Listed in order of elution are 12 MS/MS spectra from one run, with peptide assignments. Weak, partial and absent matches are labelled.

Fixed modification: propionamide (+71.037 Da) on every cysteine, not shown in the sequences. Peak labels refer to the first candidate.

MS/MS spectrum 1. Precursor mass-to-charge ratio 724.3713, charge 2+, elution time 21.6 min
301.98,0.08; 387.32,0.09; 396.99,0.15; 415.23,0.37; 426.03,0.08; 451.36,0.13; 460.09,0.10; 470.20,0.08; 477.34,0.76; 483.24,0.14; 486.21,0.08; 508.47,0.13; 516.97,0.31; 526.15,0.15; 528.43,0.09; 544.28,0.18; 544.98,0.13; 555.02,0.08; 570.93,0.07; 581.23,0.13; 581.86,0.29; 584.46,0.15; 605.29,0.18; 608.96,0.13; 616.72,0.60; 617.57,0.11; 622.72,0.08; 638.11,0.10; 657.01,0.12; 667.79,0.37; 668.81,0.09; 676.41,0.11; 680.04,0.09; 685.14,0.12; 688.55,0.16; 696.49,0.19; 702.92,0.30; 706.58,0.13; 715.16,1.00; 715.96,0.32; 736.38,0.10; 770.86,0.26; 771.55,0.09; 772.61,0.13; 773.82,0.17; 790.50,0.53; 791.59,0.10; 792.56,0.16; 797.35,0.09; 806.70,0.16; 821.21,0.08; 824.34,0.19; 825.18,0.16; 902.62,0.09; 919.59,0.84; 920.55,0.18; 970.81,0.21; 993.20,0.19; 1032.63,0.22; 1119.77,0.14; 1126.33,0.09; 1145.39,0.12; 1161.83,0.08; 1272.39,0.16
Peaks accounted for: {"477.34": "y3 +CQR", "605.29": "y4 +K", "676.41": "y5 +A", "790.50": "y6 +N", "919.59": "y7 +E", "1032.63": "y8 +I", "516.97": "y8^2+", "1161.83": "y9 +E", "616.72": "y10^2+ +A", "667.79": "y11^2+ +T", "415.23": "b4", "528.43": "b5 +I", "771.55": "b7 +EN", "486.21": "b9^2+ +AK", "387.32": "a4", "715.16": "precursor-H2O^2+", "791.59": "y6 13C", "920.55": "y7 13C"}
Proposed peptide: LTAEIENAKCQR selected as M+1
Confidence: firm

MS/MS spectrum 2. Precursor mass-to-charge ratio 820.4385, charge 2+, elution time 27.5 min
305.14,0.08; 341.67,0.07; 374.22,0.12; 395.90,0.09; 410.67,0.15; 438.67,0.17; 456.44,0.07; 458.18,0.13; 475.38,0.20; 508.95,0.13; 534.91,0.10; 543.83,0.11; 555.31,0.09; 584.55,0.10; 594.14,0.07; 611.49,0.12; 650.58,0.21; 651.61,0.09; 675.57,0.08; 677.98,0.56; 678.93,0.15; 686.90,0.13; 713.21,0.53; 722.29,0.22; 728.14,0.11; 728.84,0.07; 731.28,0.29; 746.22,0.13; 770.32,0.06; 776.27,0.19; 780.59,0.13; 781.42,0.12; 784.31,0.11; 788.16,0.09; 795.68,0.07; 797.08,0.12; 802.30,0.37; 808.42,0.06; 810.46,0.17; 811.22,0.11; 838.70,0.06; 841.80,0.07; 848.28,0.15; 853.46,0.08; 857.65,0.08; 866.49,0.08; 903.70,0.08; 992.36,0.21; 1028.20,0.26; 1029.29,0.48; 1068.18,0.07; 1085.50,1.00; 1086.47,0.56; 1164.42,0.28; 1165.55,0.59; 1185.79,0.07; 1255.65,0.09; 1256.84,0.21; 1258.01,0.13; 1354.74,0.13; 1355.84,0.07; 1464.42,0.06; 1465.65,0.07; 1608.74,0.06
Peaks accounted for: {"746.22": "y7", "1028.20": "y10 +PGK", "1085.50": "y11 +G", "1255.65": "y13 +AV", "1354.74": "y14 +V", "677.98": "y14^2+", "992.36": "b11", "1164.42": "b13 +GD", "1464.42": "b16 +NGE", "728.14": "y7-H2O", "1068.18": "y11-NH3", "594.14": "b7-NH3", "1086.47": "y11 13C", "1355.84": "y14 13C"}
Proposed peptide: GQVVAVGPGKVGDNGER selected as M+1
Confidence: good

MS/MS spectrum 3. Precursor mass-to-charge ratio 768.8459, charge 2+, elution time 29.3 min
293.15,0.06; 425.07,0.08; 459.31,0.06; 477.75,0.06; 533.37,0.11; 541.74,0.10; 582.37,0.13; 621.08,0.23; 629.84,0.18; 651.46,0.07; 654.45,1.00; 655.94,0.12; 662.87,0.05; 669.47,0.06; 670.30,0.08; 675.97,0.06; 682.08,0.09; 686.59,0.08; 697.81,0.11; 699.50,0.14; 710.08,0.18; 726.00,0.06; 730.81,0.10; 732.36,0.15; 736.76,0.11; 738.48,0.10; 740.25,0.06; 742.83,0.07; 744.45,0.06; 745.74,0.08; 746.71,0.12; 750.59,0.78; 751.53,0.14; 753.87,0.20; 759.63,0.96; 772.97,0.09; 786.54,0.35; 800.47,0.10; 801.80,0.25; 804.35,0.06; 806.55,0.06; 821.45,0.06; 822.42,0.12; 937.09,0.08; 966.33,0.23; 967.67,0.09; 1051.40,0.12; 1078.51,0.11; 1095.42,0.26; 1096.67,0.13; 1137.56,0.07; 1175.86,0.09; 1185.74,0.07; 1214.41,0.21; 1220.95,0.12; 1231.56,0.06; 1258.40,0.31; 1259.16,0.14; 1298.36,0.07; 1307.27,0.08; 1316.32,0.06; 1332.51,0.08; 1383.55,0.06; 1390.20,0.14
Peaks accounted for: {"582.37": "y5", "710.08": "y6 +Q", "966.33": "y8 +QQ", "1095.42": "y9 +E", "1258.40": "y10 +Y", "629.84": "y10^2+", "1231.56": "b9", "1332.51": "b10 +T", "821.45": "y7-NH3", "1051.40": "b8-NH3", "1214.41": "b9-NH3", "670.30": "a5", "759.63": "precursor-H2O^2+"}
Proposed peptide: YNYEQQQNYTGK selected as M+1
Confidence: firm

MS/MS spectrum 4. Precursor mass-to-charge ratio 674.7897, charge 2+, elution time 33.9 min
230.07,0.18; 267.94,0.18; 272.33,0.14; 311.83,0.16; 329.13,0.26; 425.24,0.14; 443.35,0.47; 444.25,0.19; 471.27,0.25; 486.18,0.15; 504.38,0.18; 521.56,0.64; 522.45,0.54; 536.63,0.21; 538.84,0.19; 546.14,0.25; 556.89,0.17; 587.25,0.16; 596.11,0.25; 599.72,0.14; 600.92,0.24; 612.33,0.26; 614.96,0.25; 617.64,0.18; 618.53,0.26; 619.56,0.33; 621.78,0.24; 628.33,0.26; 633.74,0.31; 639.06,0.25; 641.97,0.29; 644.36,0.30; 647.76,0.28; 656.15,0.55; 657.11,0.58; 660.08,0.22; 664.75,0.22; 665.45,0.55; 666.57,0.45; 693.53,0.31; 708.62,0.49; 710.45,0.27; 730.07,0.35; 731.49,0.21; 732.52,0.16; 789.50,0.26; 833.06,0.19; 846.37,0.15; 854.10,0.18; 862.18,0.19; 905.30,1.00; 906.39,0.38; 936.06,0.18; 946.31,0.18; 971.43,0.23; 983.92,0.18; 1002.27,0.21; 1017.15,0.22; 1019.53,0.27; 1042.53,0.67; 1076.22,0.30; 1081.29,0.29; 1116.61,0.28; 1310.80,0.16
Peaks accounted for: {"504.38": "y4", "731.49": "y6 +IN", "905.30": "y7 +C", "1042.53": "y8 +H", "521.56": "y8^2+", "730.07": "b5", "1076.22": "b8 +NTM", "538.84": "b8^2+", "486.18": "y4-H2O", "587.25": "y9^2+ or b9^2+", "665.45": "precursor-H2O^2+", "906.39": "y7 13C"}
Proposed peptide: CMHCINTMPR selected as M+1
Confidence: firm

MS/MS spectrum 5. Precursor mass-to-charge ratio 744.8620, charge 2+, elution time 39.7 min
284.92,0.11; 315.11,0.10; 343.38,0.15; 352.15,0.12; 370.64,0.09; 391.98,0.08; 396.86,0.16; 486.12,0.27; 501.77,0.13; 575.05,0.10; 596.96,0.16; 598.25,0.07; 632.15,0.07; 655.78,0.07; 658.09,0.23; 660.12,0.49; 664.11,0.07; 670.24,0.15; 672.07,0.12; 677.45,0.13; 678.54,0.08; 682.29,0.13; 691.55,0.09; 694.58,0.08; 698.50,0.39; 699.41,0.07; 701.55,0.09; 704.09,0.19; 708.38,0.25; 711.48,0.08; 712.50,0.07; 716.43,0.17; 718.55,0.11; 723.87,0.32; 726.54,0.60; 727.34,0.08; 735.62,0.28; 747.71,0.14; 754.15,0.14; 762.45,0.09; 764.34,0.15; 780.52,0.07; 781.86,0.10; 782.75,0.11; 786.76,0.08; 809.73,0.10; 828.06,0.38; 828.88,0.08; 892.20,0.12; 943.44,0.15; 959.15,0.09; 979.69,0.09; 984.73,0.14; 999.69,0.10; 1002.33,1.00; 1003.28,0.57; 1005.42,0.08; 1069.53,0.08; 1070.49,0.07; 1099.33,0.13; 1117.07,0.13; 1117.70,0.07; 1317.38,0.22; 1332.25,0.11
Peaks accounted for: {"660.12": "y7", "1002.33": "y11", "501.77": "y11^2+", "1117.07": "y12 +D", "1317.38": "y14 +SI", "694.58": "y15^2+ +A", "486.12": "b5", "828.06": "b9", "1099.33": "y12-H2O", "828.88": "b9 13C", "1003.28": "y11 13C"}
Proposed peptide: VASIDPGGMPGSQSGK selected as M+1
Confidence: fair

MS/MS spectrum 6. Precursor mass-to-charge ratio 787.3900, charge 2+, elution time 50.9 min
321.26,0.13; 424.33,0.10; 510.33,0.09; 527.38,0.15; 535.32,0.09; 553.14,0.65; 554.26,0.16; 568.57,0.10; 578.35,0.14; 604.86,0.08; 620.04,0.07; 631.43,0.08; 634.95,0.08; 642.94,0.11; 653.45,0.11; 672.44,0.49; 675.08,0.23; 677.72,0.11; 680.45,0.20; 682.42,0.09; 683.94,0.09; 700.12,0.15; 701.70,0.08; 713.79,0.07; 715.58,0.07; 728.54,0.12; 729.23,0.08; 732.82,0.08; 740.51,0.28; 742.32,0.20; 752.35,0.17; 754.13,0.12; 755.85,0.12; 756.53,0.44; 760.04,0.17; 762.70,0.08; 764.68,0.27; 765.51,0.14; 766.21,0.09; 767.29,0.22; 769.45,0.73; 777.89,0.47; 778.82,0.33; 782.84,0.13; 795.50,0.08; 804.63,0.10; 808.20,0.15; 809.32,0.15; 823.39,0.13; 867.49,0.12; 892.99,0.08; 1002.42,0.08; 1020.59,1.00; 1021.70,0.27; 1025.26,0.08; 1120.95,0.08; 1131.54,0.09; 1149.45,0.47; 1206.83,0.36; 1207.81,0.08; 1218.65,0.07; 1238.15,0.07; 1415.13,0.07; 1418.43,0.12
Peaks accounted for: {"680.45": "y6", "1020.59": "y9 +PDK", "1149.45": "y10 +E", "1206.83": "y11 +G", "672.44": "y12^2+ +H", "424.33": "b5", "553.14": "b6 +E", "700.12": "b14^2+", "1131.54": "y10-H2O", "713.79": "y13-H2O^2+", "535.32": "b6-H2O", "777.89": "precursor-H2O^2+", "554.26": "b6 13C", "1021.70": "y9 13C", "1207.81": "y11 13C"}
Proposed peptide: AGTHGEPDKFGVAMR selected as M+1
Confidence: firm

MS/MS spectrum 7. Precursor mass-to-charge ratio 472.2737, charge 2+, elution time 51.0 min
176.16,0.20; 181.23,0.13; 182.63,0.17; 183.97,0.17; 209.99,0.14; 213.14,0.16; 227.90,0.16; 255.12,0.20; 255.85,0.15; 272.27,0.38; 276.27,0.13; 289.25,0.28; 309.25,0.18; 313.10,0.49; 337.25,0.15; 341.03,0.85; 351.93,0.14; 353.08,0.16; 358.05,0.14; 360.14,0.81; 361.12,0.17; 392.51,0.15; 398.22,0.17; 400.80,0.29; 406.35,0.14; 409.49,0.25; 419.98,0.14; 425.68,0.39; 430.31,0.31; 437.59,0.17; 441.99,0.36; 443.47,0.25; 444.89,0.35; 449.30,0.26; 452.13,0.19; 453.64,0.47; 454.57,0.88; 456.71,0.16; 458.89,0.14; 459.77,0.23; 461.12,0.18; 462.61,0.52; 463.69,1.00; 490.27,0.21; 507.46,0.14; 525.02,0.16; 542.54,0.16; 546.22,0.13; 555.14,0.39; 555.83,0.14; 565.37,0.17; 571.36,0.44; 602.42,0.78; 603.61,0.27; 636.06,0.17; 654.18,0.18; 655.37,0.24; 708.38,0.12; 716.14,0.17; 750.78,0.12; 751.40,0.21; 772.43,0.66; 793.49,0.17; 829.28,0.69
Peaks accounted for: {"289.25": "y2 +NR", "360.14": "y3 +A", "602.42": "y5 +EL", "772.43": "y7 +GL", "829.28": "y8 +G", "341.03": "b4", "654.18": "b7 +ELA", "209.99": "b3-H2O", "452.13": "b5-H2O", "565.37": "b6-H2O", "751.40": "b8-NH3", "462.61": "precursor-H2O^2+", "361.12": "y3 13C", "603.61": "y5 13C"}
Proposed peptide: LGGLELANR selected as M+1
Confidence: firm

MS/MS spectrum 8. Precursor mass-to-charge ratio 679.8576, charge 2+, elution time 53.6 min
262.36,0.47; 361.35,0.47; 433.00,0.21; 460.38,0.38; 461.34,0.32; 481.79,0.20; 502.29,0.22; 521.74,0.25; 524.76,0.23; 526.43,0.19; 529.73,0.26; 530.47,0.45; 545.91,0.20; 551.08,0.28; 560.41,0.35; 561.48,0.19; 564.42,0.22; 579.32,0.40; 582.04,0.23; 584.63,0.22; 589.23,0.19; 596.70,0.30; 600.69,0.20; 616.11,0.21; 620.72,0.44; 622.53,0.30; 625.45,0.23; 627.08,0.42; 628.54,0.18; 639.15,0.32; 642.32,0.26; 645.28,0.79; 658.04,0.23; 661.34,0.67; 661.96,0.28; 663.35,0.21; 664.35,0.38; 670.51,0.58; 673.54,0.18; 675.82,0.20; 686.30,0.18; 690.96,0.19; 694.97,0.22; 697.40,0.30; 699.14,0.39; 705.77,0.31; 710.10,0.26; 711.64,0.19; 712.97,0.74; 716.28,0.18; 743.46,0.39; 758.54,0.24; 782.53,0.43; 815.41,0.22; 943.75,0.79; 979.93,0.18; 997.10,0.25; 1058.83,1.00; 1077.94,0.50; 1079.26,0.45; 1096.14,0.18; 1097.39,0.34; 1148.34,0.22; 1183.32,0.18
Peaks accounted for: {"262.36": "y2 +SR", "361.35": "y3 +V", "460.38": "y4 +V", "645.28": "y6 +GQ", "758.54": "y7 +L", "815.41": "y8 +G", "943.75": "y9 +Q", "1058.83": "y10 +D", "579.32": "y11^2+ +V", "628.54": "y6-NH3", "526.43": "b5-NH3", "670.51": "precursor-H2O^2+"}
Proposed peptide: EAVDQGLGQVVSR selected as M+1
Confidence: firm

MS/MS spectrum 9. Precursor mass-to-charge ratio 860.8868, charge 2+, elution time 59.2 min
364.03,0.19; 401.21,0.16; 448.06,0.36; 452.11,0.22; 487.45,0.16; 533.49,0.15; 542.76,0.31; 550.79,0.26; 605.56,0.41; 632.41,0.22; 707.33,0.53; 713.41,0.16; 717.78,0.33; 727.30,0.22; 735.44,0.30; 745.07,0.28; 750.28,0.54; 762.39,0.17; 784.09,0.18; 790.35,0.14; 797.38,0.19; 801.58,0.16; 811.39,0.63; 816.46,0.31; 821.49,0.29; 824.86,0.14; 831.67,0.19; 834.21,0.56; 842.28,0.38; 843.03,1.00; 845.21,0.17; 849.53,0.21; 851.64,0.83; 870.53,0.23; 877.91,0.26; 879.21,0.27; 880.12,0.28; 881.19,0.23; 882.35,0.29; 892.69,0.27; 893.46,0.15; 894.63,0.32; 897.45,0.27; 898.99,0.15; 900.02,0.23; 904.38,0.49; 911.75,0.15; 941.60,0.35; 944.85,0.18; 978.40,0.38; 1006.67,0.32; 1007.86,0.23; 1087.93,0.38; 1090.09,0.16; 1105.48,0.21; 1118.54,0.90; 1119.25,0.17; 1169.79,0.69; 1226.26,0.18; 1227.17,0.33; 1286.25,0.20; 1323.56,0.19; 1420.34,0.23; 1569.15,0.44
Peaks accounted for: {"750.28": "y6", "821.49": "y7 +A", "892.69": "y8 +A", "1006.67": "y9 +N", "1169.79": "y10 +Y", "735.44": "y14^2+", "632.41": "y5-NH3", "533.49": "b6-H2O", "882.35": "b9-NH3", "851.64": "precursor-H2O^2+", "1007.86": "y9 13C"}
Proposed peptide: SYGGEGYNAATNTWTK selected as M+1
Confidence: firm

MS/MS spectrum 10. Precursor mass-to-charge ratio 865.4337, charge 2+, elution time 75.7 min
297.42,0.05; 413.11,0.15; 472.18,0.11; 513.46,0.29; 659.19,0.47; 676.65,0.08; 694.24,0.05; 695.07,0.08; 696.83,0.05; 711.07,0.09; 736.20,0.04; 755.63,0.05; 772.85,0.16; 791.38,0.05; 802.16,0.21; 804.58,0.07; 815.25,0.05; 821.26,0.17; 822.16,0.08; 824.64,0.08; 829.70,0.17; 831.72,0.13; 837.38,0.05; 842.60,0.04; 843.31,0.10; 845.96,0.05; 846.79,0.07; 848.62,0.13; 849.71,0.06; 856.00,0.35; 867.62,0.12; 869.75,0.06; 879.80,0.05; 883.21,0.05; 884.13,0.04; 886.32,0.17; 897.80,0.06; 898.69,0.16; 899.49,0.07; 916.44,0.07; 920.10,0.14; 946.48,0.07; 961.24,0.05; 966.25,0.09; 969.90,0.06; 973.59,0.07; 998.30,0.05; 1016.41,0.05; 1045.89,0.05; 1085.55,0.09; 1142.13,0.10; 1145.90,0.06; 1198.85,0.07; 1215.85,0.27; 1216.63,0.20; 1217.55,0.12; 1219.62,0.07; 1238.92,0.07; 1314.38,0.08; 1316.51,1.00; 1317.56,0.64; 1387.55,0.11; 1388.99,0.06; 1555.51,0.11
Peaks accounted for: {"513.46": "y4", "886.32": "y8", "1219.62": "y11 +GFE", "1316.51": "y12 +P", "659.19": "y12^2+", "1387.55": "y13 +A", "694.24": "y13^2+", "772.85": "y15^2+ +GV", "413.11": "b6", "843.31": "b10", "1085.55": "b13 +GGQ", "998.30": "y9-NH3", "815.25": "a10", "829.70": "y17^2+ or y7", "856.00": "precursor-H2O^2+", "1317.56": "y12 13C"}
Proposed peptide: AGGGVAPGFEGGQMPLQR selected as M+1
Confidence: good

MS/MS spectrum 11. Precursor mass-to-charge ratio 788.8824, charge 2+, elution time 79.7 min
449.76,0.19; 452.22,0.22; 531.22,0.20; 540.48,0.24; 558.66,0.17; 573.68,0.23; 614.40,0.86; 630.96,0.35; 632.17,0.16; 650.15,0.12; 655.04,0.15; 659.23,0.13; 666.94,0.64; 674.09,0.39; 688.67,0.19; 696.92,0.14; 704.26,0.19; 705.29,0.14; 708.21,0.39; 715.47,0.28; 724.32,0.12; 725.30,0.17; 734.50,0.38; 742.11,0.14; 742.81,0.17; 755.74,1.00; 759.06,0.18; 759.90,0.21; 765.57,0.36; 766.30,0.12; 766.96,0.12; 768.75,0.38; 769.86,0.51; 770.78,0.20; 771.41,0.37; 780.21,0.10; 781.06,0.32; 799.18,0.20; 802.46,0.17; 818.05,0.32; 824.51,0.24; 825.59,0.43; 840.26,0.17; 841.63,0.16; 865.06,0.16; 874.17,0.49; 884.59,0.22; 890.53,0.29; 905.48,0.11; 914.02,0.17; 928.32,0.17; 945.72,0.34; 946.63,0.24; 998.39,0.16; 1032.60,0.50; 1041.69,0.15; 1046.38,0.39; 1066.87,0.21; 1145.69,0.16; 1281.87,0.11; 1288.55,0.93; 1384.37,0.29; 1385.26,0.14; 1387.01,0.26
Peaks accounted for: {"531.22": "y4", "874.17": "y7 +DEV", "945.72": "y8 +A", "1032.60": "y9 +S", "1145.69": "y10 +L", "630.96": "y11^2+ +D", "1288.55": "b12", "946.63": "y8 13C"}
Proposed peptide: SIDDLSADEVNEIR selected as M+1
Confidence: firm

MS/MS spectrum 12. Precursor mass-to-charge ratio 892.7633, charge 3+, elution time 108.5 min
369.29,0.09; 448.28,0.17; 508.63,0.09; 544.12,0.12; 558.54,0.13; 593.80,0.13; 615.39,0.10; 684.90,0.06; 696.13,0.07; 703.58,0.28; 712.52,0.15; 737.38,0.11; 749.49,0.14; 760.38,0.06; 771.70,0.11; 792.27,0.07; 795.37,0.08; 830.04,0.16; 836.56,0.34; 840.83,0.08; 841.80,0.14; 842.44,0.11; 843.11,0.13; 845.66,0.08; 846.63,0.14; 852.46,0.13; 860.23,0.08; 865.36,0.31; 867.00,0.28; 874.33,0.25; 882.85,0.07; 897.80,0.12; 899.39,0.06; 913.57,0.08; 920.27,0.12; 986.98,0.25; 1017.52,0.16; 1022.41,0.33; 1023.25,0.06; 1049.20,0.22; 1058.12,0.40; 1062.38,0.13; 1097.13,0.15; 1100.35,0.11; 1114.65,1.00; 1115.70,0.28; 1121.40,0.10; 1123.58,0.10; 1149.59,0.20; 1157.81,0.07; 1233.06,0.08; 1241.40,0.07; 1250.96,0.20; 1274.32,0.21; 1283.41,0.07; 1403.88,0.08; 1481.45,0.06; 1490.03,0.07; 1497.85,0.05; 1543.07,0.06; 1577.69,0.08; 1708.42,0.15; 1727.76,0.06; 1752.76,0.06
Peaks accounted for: {"448.28": "y4", "703.58": "y7 +AAL", "1017.52": "y10 +QGE", "874.33": "b7", "558.54": "b10^2+ +AAV", "593.80": "b11^2+ +A", "830.04": "b15^2+", "986.98": "b18^2+ +QGE", "1058.12": "b20^2+ +AA", "1114.65": "b21^2+ +L", "913.57": "b17-H2O^2+", "1049.20": "b20-H2O^2+", "615.39": "y6-NH3 or b5-NH3", "1022.41": "b19^2+ or y20^2+", "1250.96": "y24^2+ or b24^2+"}
Proposed peptide: CQNSKLEAAVAQSEQQGEAALSDAR selected as M+1
Confidence: firm

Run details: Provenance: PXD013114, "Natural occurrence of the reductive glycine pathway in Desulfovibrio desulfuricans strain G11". The sample is from Desulfovibrio falkowii. Tests whether Desulfovibrio desulfuricans strain G11 fixes CO2 through the reductive glycine pathway. Label-free proteomes of cells grown autotrophically (H2/CO2/sulphate) were compared with cells grown heterotrophically with added acetate (acetate/H2/CO2/sulphate), in biological replicates; only two heterotrophic runs are in this set. Sample conditions: strain: G11 (DSM 7057); material: cells; medium: heterotrophic (acetate/H2/CO2/sulphate); time: late exponential phase. Peptides were generated by digestion with trypsin. Fragmentation was carried out by CID, with LTQ Orbitrap as the instrument. Expect fragment mass errors of up to 0.5 m/z.